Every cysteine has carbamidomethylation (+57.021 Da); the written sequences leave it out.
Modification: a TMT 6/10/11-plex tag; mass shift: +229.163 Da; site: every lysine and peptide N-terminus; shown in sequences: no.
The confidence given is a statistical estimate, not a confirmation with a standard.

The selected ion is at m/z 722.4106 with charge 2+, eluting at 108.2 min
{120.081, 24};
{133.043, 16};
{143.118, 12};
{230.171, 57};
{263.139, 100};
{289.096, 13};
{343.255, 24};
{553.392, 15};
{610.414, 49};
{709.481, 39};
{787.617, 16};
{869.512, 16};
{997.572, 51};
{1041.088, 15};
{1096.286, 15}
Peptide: LPIGVCAGIAPF (confidence 99%)
Modifications: only the fixed ones
Mass error: -6.4 ppm
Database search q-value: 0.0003
From protein: Methylmalonate-semialdehyde/malonate-semialdehyde dehydrogenase [acylating], mitochondrial (aldh6a1, Q6DHT4)
Position in protein: 164-175
Protein's organism: Danio rerio
Observed mass: 1442.807 Da
Termini: one end was not made by the enzyme
Peak annotations:
- y2, 263.139
- b1, 343.255
- b3, 553.392
- b4, 610.414
- b5, 709.481
- b6, 869.512
- b8, 997.572
- internal CAG, 289.096
- immonium F, 120.081
- immonium C(cam), 133.043
- whole tag, 230.171

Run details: The sample material stems from Danio rerio. Experimental condition: material: liver; time: 21 days exposure. The proteins had been digested by trypsin. MS instrument: Q Exactive.